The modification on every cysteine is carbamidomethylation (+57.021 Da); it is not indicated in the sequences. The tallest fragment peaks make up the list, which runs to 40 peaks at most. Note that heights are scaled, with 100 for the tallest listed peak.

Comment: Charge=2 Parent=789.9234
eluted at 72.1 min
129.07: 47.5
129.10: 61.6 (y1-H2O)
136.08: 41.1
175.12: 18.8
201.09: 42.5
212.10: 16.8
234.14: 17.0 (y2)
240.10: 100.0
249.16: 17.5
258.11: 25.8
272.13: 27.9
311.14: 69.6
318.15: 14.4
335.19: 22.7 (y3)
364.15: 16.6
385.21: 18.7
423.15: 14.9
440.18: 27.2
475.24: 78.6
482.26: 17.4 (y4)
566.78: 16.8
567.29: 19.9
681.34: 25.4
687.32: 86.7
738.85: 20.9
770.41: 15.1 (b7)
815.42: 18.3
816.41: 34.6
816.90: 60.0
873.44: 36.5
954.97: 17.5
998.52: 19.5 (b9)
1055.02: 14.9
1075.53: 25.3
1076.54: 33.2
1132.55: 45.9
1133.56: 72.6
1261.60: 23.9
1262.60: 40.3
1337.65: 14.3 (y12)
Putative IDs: {"KLENGEVVEVFTSK": 0.90}
PTMs: none; Elemental formula: C70H115N17O24; Theoretical neutral mass: 1577.8301 Da; Precursor error: +1.4 ppm; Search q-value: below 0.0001; Protein match: Bifunctional (p)ppGpp synthase/hydrolase RelA (relA, P9WHG9); Residues: 448-461; Taxon: Mycobacterium tuberculosis

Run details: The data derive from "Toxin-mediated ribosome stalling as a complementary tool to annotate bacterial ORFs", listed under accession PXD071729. The sample was obtained from Mycobacterium tuberculosis H37Rv. Cultures induced with anhydrotetracycline 36 h, labelled with azidohomoalanine 12 h; newly synthesized proteins captured on alkyne click-chemistry resin, on-column trypsin digestion; label-free LC-MS/MS on Orbitrap Eclipse. Proteins were proteolysed with trypsin. Mass spectrometer: Orbitrap Eclipse.